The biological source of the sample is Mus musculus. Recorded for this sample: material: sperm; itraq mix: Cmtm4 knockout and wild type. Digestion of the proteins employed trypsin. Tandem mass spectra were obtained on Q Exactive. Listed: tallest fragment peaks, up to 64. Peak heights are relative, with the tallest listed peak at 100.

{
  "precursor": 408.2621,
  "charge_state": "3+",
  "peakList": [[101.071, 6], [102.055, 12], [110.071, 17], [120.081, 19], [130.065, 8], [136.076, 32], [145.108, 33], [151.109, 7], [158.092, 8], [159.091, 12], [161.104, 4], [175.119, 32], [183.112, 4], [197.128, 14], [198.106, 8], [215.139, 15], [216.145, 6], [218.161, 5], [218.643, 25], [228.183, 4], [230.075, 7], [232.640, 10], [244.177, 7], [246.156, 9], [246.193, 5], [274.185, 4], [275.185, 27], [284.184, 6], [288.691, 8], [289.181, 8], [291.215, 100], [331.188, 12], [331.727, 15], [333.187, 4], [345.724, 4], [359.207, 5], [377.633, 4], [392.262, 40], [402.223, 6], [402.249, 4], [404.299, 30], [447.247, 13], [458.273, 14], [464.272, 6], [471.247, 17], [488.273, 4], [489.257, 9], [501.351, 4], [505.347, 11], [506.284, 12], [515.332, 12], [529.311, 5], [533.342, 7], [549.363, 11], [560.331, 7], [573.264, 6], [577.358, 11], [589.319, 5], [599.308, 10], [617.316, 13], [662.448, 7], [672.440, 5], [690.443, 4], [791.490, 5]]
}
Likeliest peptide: (itraq4)-RYLLELK(itraq4) (99%)
Theoretical neutral mass: 1221.7689 Da | Mass error: -3.6 ppm | Intensity explained: 43% | Backbone bonds with an ion: 6 of 6 | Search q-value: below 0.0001 | Protein match: CKLF-like MARVEL transmembrane domain-containing protein 2A (Cmtm2a, Q9DAR1) | Location: 28-34 | Measured neutral mass: 1221.764 Da
Fragment annotation: y1 291.215; y2 404.299; y3 533.342; y4 3+ 216.145; b1 2+ 151.109; b2 464.272; b2 2+ 232.640; b3 577.358; b3 2+ 289.181; b4 690.443; b4 2+ 345.724; y1-NH3 274.185; y3-H2O 515.332; b2-NH3 447.247; b3-NH3 560.331; b6-NH3 2+ 458.273; a3 549.363; a4 662.448; imm(E) 102.055; imm(Y) 136.076; intact tag 145.108